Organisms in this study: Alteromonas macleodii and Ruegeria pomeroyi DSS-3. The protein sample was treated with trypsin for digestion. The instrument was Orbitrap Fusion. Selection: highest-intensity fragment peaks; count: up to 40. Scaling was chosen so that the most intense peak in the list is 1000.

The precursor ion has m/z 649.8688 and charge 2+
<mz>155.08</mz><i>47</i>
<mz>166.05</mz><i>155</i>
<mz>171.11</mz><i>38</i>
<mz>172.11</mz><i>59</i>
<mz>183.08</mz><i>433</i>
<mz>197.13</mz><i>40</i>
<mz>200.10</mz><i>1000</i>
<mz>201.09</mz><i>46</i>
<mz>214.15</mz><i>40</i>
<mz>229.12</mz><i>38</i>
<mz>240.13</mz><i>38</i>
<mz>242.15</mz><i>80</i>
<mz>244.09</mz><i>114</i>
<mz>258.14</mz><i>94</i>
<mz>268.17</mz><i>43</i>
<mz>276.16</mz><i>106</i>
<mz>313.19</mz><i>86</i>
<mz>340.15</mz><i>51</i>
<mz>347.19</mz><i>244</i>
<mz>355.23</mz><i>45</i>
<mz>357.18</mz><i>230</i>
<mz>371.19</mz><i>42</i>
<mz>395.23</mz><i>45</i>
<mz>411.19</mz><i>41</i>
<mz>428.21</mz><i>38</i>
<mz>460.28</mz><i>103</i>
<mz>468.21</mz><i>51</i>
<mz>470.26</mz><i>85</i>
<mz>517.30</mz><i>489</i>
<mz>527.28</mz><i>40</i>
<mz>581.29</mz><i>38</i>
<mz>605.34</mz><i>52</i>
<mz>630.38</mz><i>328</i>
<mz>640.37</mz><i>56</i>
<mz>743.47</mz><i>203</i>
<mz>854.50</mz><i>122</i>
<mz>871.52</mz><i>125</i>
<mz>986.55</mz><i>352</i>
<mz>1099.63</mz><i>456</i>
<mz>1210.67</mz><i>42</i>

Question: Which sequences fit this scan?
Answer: AQLDQLLGLAEK
Confidence: 0.99

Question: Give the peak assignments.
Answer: 171.11 is internal LG | 172.11 is a2 | 183.08 is b2-NH3 | 200.10 is b2 | 201.09 is internal AE | 214.15 is internal QL-CO | 229.12 is internal LD | 242.15 is internal QL | 244.09 is internal DQ | 258.14 is y2-H2O | 276.16 is y2 | 313.19 is b3 | 347.19 is y3 | 355.23 is internal QLL | 357.18 is internal QLD | 371.19 is internal GLAE | 411.19 is b4-NH3 | 428.21 is b4 | 460.28 is y4 | 470.26 is internal LDQL | 517.30 is y5 | 605.34 is y11-H2O²⁺ | 630.38 is y6 | 743.47 is y7 | 854.50 is y8-NH3 | 871.52 is y8 | 986.55 is y9 | 1099.63 is y10 | 1210.67 is y11-NH3